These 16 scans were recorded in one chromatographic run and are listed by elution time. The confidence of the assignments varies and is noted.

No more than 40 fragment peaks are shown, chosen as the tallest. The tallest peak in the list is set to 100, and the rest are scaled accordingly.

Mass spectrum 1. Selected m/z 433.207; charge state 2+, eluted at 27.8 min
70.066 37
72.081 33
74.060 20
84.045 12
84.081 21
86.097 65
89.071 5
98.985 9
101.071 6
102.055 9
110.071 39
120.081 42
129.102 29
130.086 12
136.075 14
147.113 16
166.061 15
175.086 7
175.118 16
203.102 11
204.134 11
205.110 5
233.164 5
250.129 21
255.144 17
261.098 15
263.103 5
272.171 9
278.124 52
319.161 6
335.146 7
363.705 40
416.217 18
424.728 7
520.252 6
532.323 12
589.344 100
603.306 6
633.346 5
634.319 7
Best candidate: FDLNGDGK (60%)
Annotation: 84.08 -> immonium K-NH3 | 86.10 -> immonium L/I | 120.08 -> immonium F | 129.10 -> y1-H2O | 130.09 -> y1-NH3 | 147.11 -> y1 | 204.13 -> y2 | 263.10 -> b2 | 319.16 -> y3 | 603.31 -> y6

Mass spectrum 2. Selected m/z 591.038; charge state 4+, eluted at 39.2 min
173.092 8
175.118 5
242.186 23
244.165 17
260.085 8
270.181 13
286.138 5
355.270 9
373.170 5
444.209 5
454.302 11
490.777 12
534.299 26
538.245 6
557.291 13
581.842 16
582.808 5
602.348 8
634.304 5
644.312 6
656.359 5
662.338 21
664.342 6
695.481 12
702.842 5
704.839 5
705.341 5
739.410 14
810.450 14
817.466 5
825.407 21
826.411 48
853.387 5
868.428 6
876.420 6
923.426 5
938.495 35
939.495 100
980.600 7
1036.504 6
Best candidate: KEDIAVN[Deamidated]GEVEGKEEVEQETK (80%)
Annotation: 373.17 -> b3 | 557.29 -> b5 | 634.30 -> y5 | 644.31 -> y11-H2O²⁺ | 656.36 -> b6 | 702.84 -> y12²⁺ | 853.39 -> y15²⁺

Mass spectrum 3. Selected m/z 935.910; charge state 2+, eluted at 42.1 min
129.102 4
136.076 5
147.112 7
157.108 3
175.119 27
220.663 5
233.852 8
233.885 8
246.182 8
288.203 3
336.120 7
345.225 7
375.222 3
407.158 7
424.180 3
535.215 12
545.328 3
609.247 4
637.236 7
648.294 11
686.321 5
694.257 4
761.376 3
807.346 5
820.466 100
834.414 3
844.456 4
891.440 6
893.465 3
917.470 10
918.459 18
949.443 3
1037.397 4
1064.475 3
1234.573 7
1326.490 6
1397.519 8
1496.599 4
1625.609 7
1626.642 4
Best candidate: C[Carbamidomethyl]EVQ[Ammonia-loss]HGIDDSSDAVEVK (70%)
Annotation: 129.10 -> y1-H2O | 147.11 -> y1 | 246.18 -> y2 | 375.22 -> y3 | 545.33 -> y5 | 609.25 -> a5 | 637.24 -> b5 | 686.32 -> y13²⁺ | 694.26 -> b6 | 807.35 -> b7 | 834.41 -> y8 | 949.44 -> y9 | 1037.40 -> b9 | 1064.48 -> y10 | 1234.57 -> y12 | 1326.49 -> b12 | 1397.52 -> b13 | 1496.60 -> b14 | 1625.61 -> b15

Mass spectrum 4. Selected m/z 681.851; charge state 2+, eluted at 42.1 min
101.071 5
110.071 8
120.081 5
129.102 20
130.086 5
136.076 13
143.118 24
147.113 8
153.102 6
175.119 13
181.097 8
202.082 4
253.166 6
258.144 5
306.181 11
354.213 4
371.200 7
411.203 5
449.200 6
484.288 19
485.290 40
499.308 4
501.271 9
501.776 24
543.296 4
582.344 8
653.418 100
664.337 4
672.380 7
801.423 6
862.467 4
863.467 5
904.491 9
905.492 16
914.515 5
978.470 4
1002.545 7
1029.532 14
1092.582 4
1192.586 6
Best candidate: [Carbamidomethyl]-LYDIEQQQIR (85%)
Annotation: 101.07 -> immonium Q | 136.08 -> immonium Y | 143.12 -> a1 | 175.12 -> y1 | 306.18 -> a2 | 449.20 -> b3 | 672.38 -> y5 | 801.42 -> y6 | 914.52 -> y7 | 1029.53 -> y8 | 1192.59 -> y9

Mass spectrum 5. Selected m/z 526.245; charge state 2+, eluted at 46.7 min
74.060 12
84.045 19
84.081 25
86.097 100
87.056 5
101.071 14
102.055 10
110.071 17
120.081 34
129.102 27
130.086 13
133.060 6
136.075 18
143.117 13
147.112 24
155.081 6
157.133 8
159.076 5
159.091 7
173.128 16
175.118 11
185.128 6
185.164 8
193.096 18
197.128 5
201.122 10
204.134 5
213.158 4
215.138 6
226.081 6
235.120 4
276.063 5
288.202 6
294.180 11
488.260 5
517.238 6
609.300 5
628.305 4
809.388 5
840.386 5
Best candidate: QNAEEWFK (99%)
Annotation: 84.05 -> immonium E-H2O | 84.08 -> immonium K-NH3 | 87.06 -> immonium N | 101.07 -> a1 | 102.06 -> immonium E | 120.08 -> immonium F | 129.10 -> y1-H2O | 130.09 -> y1-NH3 | 147.11 -> y1 | 159.09 -> immonium W | 226.08 -> b2-NH3 | 294.18 -> y2 | 517.24 -> p-H2O²⁺ | 609.30 -> y4 | 809.39 -> y6

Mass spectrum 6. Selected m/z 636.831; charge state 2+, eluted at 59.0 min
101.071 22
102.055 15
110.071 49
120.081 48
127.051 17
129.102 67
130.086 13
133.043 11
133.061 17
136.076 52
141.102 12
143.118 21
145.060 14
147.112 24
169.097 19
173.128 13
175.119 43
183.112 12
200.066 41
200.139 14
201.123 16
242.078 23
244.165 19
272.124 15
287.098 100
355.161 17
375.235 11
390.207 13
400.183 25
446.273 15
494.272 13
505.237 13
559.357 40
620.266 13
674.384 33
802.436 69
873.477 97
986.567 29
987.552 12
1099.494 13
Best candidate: [Carbamidomethyl]-DNLAQDLATVR (70%)
Annotation: 101.07 -> immonium Q | 145.06 -> a1 | 173.13 -> int. TV-CO | 175.12 -> y1 | 183.11 -> int. TV-H2O | 201.12 -> int. TV | 287.10 -> b2 | 375.24 -> y3 | 400.18 -> b3 | 446.27 -> y4 | 559.36 -> y5 | 674.38 -> y6 | 802.44 -> y7 | 873.48 -> y8 | 986.57 -> y9

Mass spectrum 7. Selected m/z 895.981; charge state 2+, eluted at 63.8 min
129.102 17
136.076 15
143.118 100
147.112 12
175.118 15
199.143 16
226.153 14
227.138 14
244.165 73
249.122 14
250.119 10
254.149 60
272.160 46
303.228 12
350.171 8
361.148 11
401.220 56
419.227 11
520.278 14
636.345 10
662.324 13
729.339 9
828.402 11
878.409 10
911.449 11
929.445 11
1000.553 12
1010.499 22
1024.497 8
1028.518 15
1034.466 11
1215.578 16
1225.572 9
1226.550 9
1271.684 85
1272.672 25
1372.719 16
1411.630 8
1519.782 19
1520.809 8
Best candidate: [Carbamidomethyl]-ITFTPSSGIASEVTVPK (35%)
Annotation: 129.10 -> y1-H2O | 143.12 -> a1 | 147.11 -> y1 | 226.15 -> y2-H2O | 227.14 -> y2-NH3 | 244.17 -> y2 | 249.12 -> int. TF | 254.15 -> b2-H2O | 272.16 -> b2 | 350.17 -> int. TFT | 401.22 -> b3-H2O | 419.23 -> b3 | 520.28 -> b4 | 636.35 -> y13²⁺ | 1000.55 -> y10 | 1271.68 -> y13 | 1372.72 -> y14 | 1519.78 -> y15

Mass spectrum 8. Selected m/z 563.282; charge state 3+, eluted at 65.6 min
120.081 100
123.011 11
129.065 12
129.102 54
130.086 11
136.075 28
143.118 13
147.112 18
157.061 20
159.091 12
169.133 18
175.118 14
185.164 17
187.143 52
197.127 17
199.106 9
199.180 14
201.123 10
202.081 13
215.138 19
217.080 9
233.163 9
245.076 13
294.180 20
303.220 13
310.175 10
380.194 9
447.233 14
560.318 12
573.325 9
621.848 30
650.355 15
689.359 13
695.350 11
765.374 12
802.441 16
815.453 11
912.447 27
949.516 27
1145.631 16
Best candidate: [Carbamidomethyl]-GSDEPPVFLEIHYK (65%)
Annotation: 120.08 -> immonium F | 129.10 -> y1-H2O | 130.09 -> y1-NH3 | 136.08 -> immonium Y | 147.11 -> y1 | 169.13 -> int. PV-CO | 197.13 -> int. PV | 202.08 -> b2 | 217.08 -> int. DE-CO | 245.08 -> int. DE | 294.18 -> int. PPV | 310.18 -> y2 | 380.19 -> int. EIH | 447.23 -> y3 | 560.32 -> y4 | 573.33 -> y9²⁺ | 621.85 -> y10²⁺ | 689.36 -> y5 | 802.44 -> y6 | 949.52 -> y7 | 1145.63 -> y9

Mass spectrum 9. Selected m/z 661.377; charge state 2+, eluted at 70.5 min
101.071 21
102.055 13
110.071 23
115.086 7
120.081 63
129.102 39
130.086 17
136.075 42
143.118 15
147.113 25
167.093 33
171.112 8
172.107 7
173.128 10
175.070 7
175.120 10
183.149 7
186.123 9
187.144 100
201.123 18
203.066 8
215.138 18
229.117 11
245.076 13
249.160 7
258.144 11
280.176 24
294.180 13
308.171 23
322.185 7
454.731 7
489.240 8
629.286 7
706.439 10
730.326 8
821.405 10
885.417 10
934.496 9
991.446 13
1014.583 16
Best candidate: [Carbamidomethyl]-HLLGVEDLLQK (20%); or H[Carbamidomethyl]LLGVEDLLQK (15%)
These differ only in where the modification sits.
Annotation for the first candidate: 101.07 -> immonium Q | 102.06 -> immonium E | 110.07 -> immonium H | 129.10 -> y1-H2O | 130.09 -> y1-NH3 | 147.11 -> y1 | 167.09 -> a1 | 258.14 -> y2-NH3 | 280.18 -> a2 | 308.17 -> b2 | 934.50 -> b8 | 1014.58 -> y9

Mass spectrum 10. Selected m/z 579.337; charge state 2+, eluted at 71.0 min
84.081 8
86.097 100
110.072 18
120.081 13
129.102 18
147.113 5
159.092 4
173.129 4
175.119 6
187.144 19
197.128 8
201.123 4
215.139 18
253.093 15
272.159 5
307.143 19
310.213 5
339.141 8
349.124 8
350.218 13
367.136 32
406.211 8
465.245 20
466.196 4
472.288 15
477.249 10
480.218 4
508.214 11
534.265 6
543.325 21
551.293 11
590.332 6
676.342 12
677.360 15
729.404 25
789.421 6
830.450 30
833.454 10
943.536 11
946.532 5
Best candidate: LTITWAPLSR (99%)
Annotation: 86.10 -> immonium L/I | 159.09 -> immonium W | 173.13 -> int. LS-CO | 175.12 -> y1 | 187.14 -> a2 | 197.13 -> b2-H2O | 201.12 -> int. LS | 215.14 -> b2 | 310.21 -> b3-H2O | 472.29 -> y4 | 543.33 -> y5 | 729.40 -> y6 | 830.45 -> y7 | 943.54 -> y8

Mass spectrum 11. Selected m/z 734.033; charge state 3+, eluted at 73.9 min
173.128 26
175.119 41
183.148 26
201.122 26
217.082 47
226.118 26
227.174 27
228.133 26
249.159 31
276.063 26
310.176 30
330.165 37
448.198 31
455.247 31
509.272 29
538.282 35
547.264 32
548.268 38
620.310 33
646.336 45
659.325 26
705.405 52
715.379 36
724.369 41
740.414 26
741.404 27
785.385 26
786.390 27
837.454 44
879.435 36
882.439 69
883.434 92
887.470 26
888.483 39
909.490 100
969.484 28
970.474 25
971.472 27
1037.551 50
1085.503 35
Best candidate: SQ[Deamidated]LLLLAC[Carbamidomethyl]VHNYQPC[Carbamidomethyl]VQR (55%)
Annotation: 175.12 -> y1 | 217.08 -> b2 | 330.17 -> b3 | 659.33 -> y5 | 879.44 -> y14²⁺

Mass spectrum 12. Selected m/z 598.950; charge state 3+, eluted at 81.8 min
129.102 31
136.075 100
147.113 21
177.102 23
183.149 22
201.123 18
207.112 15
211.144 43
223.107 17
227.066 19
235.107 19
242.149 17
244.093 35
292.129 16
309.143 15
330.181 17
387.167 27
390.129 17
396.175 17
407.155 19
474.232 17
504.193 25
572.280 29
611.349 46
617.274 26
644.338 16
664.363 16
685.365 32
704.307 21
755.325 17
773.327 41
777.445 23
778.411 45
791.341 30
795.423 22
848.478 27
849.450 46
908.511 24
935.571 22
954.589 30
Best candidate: EMLWGSSTQLASDGSPK at M+1 (35%); or AGAGGGNDIQWC[Carbamidomethyl]FSQVK (15%)
More than one peptide fits the precursor and some of the fragments.
Annotation for the first candidate: 129.10 -> y1-H2O | 147.11 -> y1 | 474.23 -> y14³⁺ | 617.27 -> b5 | 704.31 -> b6 | 773.33 -> b7-H2O | 791.34 -> b7

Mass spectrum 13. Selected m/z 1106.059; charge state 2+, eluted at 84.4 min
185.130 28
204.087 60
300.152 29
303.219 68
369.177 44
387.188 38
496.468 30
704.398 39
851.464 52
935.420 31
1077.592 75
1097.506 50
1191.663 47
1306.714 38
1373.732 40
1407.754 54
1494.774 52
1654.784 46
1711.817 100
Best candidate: IADSIGC[Carbamidomethyl]STN[Deamidated]NILFLTDVTR (90%); or IADSIGC[Carbamidomethyl]STNN[Deamidated]ILFLTDVTR (5%)
These differ only in where the modification sits.
Annotation for the first candidate: 185.13 -> b2 | 300.15 -> b3 | 369.18 -> b4-H2O | 387.19 -> b4 | 704.40 -> y6 | 851.46 -> y7 | 1191.66 -> y10 | 1306.71 -> y11 | 1407.75 -> y12 | 1494.77 -> y13 | 1654.78 -> y14 | 1711.82 -> y15

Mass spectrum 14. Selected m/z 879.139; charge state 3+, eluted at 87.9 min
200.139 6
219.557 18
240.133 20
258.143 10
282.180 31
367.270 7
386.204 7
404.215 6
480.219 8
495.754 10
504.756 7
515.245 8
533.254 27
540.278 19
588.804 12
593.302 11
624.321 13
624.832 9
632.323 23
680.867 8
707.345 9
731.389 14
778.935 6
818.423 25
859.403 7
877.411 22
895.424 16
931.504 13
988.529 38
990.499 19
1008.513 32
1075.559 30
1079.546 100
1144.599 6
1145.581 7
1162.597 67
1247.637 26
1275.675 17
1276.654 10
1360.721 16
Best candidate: AVDH[Carbamidomethyl]INSTIAPALISSGLSVVEQEK (40%); or [Carbamidomethyl]-AVDHINSTIAPALISSGLSVVEQEK (25%)
These differ only in where the modification sits.
Annotation for the first candidate: 240.13 -> int. APA | 258.14 -> a3 | 282.18 -> int. IAP | 386.20 -> y3-H2O | 404.22 -> y3 | 480.22 -> b4 | 495.75 -> b9-H2O²⁺ | 504.76 -> b9²⁺ | 515.25 -> y4-H2O | 533.25 -> y4 | 540.28 -> b10²⁺ | 588.80 -> b11²⁺ | 593.30 -> b5 | 624.32 -> b12²⁺ | 632.32 -> y5 | 680.87 -> b13²⁺ | 707.35 -> b6 | 731.39 -> y6 | 778.94 -> y15²⁺ | 818.42 -> y7 | 877.41 -> b8-H2O | 895.42 -> b8 | 931.50 -> y8 | 988.53 -> y9 | 990.50 -> b9-H2O | 1008.51 -> b9 | 1075.56 -> y10 | 1079.55 -> b10 | 1162.60 -> y11 | 1247.64 -> b12 | 1275.68 -> y12 | 1360.72 -> b13

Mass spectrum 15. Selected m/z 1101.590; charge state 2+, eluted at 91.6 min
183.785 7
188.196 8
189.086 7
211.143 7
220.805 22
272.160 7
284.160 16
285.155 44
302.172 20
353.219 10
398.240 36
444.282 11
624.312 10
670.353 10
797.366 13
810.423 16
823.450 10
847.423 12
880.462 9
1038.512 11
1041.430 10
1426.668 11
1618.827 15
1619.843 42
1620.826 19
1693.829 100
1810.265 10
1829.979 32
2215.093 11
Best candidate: TSLAPLPC[Carbamidomethyl]YVYLIEHPSLK at M+1 (90%)
Annotation: 189.09 -> b2 | 284.16 -> b3-H2O | 302.17 -> b3 | 444.28 -> y4 | 1618.83 -> y13 | 1619.84 -> y13+i | 1620.83 -> b14

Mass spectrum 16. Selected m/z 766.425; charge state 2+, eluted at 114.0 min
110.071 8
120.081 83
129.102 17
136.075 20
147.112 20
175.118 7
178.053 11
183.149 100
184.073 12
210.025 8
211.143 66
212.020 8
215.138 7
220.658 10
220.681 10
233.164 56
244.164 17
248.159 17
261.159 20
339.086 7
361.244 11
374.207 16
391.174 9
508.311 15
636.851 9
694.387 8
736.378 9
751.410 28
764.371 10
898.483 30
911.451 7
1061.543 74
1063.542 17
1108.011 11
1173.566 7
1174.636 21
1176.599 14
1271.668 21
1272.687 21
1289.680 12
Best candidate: FLPLYFGWFLTK (99%)
Annotation: 120.08 -> immonium F | 129.10 -> y1-H2O | 136.08 -> immonium Y | 147.11 -> y1 | 183.15 -> int. LP-CO | 211.14 -> int. LP | 215.14 -> int. LT | 233.16 -> a2 | 248.16 -> y2 | 261.16 -> b2 | 361.24 -> y3 | 374.21 -> int. PLY | 391.17 -> int. FGW | 508.31 -> y4 | 694.39 -> y5 | 751.41 -> y6 | 764.37 -> int. PLYFGW | 898.48 -> y7 | 1061.54 -> y8 | 1174.64 -> y9 | 1271.67 -> y10

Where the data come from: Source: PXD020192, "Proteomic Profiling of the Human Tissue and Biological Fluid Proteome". Species sampled: Homo sapiens. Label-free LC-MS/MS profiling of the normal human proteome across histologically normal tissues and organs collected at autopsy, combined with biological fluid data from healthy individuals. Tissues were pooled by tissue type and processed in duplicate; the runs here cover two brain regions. Experimental condition: material: medulla oblongata; clinical group: normal. Proteins were cut into peptides with trypsin. Spectra from Q Exactive HF, fragmentation method HCD.